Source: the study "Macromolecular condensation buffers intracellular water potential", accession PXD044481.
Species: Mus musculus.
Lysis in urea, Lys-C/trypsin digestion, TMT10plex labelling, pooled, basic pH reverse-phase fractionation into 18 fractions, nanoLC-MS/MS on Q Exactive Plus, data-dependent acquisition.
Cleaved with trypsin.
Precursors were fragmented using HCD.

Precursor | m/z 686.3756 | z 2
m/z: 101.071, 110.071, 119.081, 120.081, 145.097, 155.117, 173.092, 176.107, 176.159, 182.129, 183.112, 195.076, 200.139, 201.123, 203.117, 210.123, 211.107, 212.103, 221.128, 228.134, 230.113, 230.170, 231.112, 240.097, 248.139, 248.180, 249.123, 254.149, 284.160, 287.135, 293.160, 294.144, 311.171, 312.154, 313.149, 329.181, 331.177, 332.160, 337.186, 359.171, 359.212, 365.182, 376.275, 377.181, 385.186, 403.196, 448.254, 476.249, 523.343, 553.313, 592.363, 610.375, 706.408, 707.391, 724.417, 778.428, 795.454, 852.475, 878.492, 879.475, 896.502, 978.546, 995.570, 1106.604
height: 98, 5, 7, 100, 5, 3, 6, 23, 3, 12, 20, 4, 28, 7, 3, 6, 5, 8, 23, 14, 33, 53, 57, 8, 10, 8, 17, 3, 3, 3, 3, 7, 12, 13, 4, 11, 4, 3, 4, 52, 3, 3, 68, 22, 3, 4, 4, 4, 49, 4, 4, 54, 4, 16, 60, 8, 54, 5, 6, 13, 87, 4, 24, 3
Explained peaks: 101.071 Imm-Q | 120.081 Imm-F | 145.097 int TA-CO | 173.092 int TA | 183.112 int VT-H2O | 200.139 int QV-CO | 201.123 int VT | 212.103 int TQ-H2O | 221.128 a2+ | 228.134 int QV | 230.113 int TQ | 230.170 intact tag | 231.112 b2-H2O+ | 249.123 b2+ | 287.135 int TAN | 311.171 int TQV-H2O | 329.181 int TQV | 359.171 b3-H2O+ | 376.275 y1+ | 377.181 b3+ | 448.254 a4+ | 476.249 b4+ | 523.343 y2+ | 553.313 y8-H2O++ | 592.363 y3-H2O+ | 610.375 y3+ | 706.408 y4-H2O+ | 707.391 y4-NH3+ | 724.417 y4+ | 778.428 y5-NH3+ | 795.454 y5+ | 878.492 y6-H2O+ | 879.475 y6-NH3+ | 896.502 y6+ | 978.546 y7-NH3+ | 995.570 y7+ | 1106.604 y8-NH3+
Putative peptide: FTQVTANSFK[TMT6plex]
Reliability: almost certain
Precursor mass error: -2.2 ppm
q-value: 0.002
Protein: Collagen alpha-1(XII) chain (Col12a1, Q60847)
Taxon: Mus musculus
Order not fixed by the main ion series: F1-T2